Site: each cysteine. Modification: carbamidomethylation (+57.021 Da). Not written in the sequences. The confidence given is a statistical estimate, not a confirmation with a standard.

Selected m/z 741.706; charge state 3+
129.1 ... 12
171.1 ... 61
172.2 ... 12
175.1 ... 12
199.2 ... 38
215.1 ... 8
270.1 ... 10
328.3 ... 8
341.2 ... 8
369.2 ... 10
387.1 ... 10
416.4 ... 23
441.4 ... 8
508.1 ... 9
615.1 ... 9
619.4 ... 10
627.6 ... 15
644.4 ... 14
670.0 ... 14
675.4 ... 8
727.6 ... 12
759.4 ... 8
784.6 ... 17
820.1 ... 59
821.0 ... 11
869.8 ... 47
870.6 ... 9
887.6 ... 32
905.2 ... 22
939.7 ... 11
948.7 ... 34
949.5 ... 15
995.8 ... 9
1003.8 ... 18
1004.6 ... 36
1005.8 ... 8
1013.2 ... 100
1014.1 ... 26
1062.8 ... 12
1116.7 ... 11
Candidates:
  VVESAVANAEHNDGADIDKLR [secure, 99%]
Backbone bonds with an ion: 15 of 20
Protein: Large ribosomal subunit protein uL22 (rplV, P57586)
Precursor neutral mass: 2222.096 Da
Stretches of unproven order: A9-E10, N12-D13, G14-A15, I17-D18, K19-L20
Fragment matches: 1013.2 y(19)++, 171.1 a(2), 820.1 y(15)++, 869.8 y(16)++, 199.2 b(2), 948.7 y(18)++, 887.6 y(8), 416.4 y(3), 905.2 y(17)++, 784.6 y(14)++, 627.6 y(11)++, 644.4 y(5), 727.6 y(13)++, 175.1 y(1), 1062.8 y(20)++, 939.7 y(18)-H2O++, 1116.7 y(10), 328.3 b(3), 759.4 y(6)

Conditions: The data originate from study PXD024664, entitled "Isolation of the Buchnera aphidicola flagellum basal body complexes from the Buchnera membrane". organism=Buchnera aphidicola str. APS (Acyrthosiphon pisum). Sample conditions: strain: APS (symbiont of Acyrthosiphon pisum); material: Buchnera cells isolated from pea aphids; host: Acyrthosiphon pisum line LSR1, 4th instar. The enzyme used for digestion was trypsin. MS/MS acquired on Orbitrap Fusion. Fragment m/z values are accurate only to about 0.5.